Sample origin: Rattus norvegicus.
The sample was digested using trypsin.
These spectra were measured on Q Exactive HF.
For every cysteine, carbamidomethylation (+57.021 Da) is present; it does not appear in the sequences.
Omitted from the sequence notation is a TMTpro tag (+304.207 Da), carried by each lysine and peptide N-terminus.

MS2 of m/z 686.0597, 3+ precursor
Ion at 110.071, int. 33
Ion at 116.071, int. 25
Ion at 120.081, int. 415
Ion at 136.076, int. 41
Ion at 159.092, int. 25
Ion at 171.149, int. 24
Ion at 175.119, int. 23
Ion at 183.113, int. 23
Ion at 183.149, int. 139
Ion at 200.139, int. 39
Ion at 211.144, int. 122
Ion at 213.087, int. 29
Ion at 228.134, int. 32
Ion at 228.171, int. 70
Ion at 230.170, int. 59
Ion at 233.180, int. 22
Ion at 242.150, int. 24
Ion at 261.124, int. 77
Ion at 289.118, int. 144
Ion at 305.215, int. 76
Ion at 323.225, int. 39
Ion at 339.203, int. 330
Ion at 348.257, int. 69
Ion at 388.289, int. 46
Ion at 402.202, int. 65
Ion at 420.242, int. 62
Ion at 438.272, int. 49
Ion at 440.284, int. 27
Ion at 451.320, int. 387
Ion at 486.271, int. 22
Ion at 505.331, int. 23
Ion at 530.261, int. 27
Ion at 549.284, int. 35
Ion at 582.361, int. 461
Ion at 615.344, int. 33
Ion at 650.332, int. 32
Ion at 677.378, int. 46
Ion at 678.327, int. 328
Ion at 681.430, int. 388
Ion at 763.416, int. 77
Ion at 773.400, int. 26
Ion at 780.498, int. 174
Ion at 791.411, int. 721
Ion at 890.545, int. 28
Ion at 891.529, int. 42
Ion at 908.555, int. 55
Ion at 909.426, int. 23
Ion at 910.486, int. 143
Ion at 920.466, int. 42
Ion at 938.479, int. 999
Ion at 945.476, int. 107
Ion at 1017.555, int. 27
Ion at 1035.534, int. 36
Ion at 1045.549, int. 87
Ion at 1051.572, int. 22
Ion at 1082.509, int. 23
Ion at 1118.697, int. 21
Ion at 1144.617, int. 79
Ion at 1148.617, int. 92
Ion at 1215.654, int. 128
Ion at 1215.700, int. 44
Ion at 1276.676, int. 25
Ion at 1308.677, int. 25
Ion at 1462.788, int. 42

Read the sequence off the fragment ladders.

The 3+ precursor at m/z 686.0597 corresponds to a neutral mass of 2055.157 Da.

For the y series, read from the C-terminus and start from water plus a proton (19.018):
y1 451.320: +432.302 = K(+304.21)
y2 582.361: +131.041 = M
y3 681.430: +99.069 = V
y4 780.498: +99.068 = V
y5 908.555: +128.057 = Q
y7 1118.697: +210.142 = a gap that fits L/I + P (order open)
The gap from the last y ion to the whole peptide (MH+) is 937.47, which corresponds to a stretch that the mass alone does not identify

Start at 1.007 (a proton) and follow the b series from the N-terminus:
b1 420.242: +419.235 = D with the terminal +304.21
b2 549.284: +129.042 = E
b3 678.327: +129.043 = E
b4 791.411: +113.084 = L/I
b5 938.479: +147.068 = F
b6 1035.534: +97.055 = P
b7 1148.617: +113.083 = L/I
b8 1276.676: +128.059 = Q

Peptide: DEELFPLQVVMK | calculated mass: 2055.157 Da. These steps cannot tell L from I.

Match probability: 99%
Peaks accounted for:
mz,ion
938.48,b5
791.41,b4
582.36,y2
120.08,imm. F
681.43,y3
451.32,y1
339.20,int(PLQ)
678.33,b3
780.50,y4
910.49,a5
183.15,int(PL-CO)
211.14,int(PL)
1148.62,b7
763.42,a4
305.22,tag ion
420.24,b1
908.56,y5
438.27,int(PLQV)
920.47,b5-H2O
891.53,y5-NH3
200.14,int(QV-CO)
1035.53,b6
549.28,b2
228.13,int(QV)
650.33,a3
440.28,int(LQVV)
773.40,b4-H2O
1276.68,b8
242.15,int(LQ)
486.27,int(FPLQ)
1118.70,y7